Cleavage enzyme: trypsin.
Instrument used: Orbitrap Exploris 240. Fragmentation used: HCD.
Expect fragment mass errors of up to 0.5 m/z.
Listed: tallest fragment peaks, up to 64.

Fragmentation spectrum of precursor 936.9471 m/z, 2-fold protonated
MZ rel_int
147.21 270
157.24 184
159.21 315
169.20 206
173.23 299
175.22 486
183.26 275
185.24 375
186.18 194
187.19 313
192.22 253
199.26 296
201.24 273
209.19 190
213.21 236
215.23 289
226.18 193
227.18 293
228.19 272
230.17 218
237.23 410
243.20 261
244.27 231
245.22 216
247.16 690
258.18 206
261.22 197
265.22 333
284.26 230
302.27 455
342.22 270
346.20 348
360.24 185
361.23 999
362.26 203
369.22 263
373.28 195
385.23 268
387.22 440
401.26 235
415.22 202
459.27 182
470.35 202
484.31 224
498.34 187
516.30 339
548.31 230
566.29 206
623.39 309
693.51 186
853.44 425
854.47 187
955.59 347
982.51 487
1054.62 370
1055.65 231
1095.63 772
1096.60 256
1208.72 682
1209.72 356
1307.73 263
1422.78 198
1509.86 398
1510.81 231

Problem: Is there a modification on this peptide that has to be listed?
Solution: No, nothing to report.

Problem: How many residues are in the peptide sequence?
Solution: 16 residues in total.

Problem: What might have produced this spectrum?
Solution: YTVSDVILETEFDGER
ID confidence: firm, 99%

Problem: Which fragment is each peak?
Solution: y1-H2O 157.24, y1 175.22, a2 237.23, b2-H2O 247.16, b2 265.22, b3-H2O 346.20, y3 361.23, y3 iso1 362.26, y4-NH3 459.27, b5-H2O 548.31, b5 566.29, y5 623.39, y7 853.44, y7 iso1 854.47, y8 982.51, y9 1095.63, y9 iso1 1096.60, y10 1208.72, y10 iso1 1209.72, y11 1307.73, y12 1422.78, y13 1509.86, y13 iso1 1510.81

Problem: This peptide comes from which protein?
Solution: H(+)-transporting two-sector ATPase (551093, A0A7M7II03), residues 184 to 199.